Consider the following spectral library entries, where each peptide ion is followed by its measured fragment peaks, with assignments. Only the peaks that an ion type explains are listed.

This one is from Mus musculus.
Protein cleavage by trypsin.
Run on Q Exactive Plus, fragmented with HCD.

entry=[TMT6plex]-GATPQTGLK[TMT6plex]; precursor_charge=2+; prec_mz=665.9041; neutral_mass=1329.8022
ProductMz  Abundance [%]  annotation
230.169  100  intact tag
259.196  5  a1
287.190  18  b1
330.233  14  a2
358.227  26  b2
376.274  30  y1
431.280  19  a3
459.275  37  b3
489.358  3  y2
546.381  13  y3
647.426  14  y4
656.899  5  prec-H2O++
657.392  9  prec-NH3++
684.386  8  b5
842.453  6  b7
872.537  30  y6
955.533  6  b8
Chance of being right: 99%